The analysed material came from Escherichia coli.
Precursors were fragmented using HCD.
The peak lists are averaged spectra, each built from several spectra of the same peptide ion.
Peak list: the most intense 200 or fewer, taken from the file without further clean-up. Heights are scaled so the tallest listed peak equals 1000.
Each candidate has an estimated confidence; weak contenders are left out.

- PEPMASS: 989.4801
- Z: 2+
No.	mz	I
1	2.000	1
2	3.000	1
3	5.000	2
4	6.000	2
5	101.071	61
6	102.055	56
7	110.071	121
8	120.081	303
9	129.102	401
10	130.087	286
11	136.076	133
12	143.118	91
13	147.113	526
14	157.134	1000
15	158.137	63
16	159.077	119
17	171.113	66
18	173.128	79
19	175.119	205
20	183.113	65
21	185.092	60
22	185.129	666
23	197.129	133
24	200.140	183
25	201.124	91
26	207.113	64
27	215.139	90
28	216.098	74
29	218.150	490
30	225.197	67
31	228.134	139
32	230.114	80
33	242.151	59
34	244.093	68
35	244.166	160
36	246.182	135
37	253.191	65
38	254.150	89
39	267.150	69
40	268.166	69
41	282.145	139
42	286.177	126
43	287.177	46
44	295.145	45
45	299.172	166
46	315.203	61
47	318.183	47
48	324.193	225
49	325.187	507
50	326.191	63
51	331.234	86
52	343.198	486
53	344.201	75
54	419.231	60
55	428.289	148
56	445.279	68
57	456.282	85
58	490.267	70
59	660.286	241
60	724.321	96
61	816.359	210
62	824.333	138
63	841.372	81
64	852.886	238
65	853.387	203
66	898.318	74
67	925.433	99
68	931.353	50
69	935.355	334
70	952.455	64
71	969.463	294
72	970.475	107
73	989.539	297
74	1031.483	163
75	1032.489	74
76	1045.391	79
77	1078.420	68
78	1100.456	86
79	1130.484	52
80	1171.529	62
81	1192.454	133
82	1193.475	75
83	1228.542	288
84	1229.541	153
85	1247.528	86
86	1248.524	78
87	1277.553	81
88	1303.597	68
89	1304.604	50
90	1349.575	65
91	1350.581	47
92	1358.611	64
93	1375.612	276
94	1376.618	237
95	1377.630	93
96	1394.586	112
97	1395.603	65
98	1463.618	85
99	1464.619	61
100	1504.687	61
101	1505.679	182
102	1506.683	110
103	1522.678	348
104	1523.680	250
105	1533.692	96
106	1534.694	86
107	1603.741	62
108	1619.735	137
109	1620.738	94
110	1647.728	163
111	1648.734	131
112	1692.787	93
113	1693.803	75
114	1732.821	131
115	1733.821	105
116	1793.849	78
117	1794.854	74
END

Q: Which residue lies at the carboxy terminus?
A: Lysine, symbol K.

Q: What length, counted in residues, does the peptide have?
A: The peptide is 19 residues long.

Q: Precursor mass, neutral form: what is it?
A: 1976.946 Da, where the mass equals 2 times (m/z − 1.00728).

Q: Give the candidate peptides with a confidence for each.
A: AITGIFFGSDTGNTENIAK + a sodium ion in place of a proton (+21.982 Da) (site open), probability 0.99

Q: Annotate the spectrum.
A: 147.113 [y1] | 218.150 [y2] | 331.234 [y3] | 445.279 [y4] | 1171.529 [y11] | 1228.542 [y12] | 1375.612 [y13] | 1522.678 [y14] | 1692.787 [y16] | 1793.849 [y17] | 185.129 [b2] | 286.177 [b3] | 343.198 [b4] | 456.282 [b5] | 1031.483 [b10] | 1303.597 [b13] | 1533.692 [b15] | 1647.728 [b16] | 129.102 [y1-18] | 130.087 [y1-17] | 200.140 [y2-18] | 201.124 [y2-17] | 268.166 [b3-18] | 325.187 [b4-18] | 157.134 [a2] | 315.203 [a4] | 428.289 [a5] | 1505.679 [a15] | 1619.735 [a16] | 143.118 [int. GI-28] | 159.077 [int. TG] | 171.113 [int. GI] | 197.129 [int. IT-18] | 215.139 [int. IT] | 216.098 [int. NT] | 228.134 [int. NI] | 244.093 [int. EN] | 267.150 [int. FF-28] | 295.145 [int. FF] | 299.172 [int. NIA] | 318.183 [int. GIF] | 419.231 [int. TGIF] | 102.055 [immonium E] | 120.081 [immonium F] | 158.137 [a2 13C] | 287.177 [b3 13C] | 326.191 [b4-18 13C] | 344.201 [b4 13C] | 1032.489 [b10 13C] | 1229.541 [y12 13C] | 1304.604 [b13 13C] | 1376.618 [y13 13C] | 1377.630 [y13 13C2] | 1506.683 [a15 13C] | 1523.680 [y14 13C] | 1534.694 [b15 13C] | 1620.738 [a16 13C] | 1648.734 [b16 13C] | 1693.803 [y16 13C] | 1794.854 [y17 13C]

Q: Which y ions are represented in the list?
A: y1, y2, y3, y4, y11, y12, y13, y14, y16 and y17.

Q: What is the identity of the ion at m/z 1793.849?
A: The m/z 1793.849 peak is y17, meaning the last 17 residues (TGIFFGSDTGNTENIAK), charge 1+.